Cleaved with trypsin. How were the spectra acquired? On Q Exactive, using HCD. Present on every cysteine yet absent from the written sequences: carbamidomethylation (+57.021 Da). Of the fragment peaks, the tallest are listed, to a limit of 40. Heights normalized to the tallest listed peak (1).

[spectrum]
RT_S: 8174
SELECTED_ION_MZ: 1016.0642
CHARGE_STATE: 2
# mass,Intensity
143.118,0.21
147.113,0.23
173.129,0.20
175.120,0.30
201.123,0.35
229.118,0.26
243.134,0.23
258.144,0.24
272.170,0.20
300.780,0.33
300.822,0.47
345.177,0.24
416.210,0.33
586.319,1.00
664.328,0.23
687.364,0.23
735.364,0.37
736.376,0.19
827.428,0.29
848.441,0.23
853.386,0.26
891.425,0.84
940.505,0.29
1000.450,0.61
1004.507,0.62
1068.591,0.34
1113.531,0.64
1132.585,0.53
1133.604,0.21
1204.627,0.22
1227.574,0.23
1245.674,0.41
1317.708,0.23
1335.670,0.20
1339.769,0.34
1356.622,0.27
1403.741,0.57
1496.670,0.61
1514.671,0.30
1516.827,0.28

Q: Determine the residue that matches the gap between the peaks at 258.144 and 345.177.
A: The residue matching the gap of 87.033 is serine (S), residue mass 87.032.

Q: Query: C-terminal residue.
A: Residue: lysine (K).

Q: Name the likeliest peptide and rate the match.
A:
- AVSSGILSALGNLLAQM[Oxidation]IEK, probability 99%

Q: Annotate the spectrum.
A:
143.118,a2
147.113,y1
258.144,b3
345.177,b4
664.328,y5
735.364,y6
848.441,y7
1068.591,y10-CH4SO
1132.585,y10
1245.674,y11
1403.741,y13
1516.827,y14

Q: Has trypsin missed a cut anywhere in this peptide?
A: No.

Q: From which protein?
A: Peroxisomal membrane protein 2 (Pxmp2, Q07066), residues 38 to 57 (other genes whose proteins hold it: 1).

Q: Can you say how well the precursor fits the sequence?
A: The calculated m/z comes out at 1016.0614, for an error of +2.8 ppm.

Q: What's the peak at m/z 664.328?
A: m/z 664.328 is y5: the last 5 residues (QMIEK), charge 1+.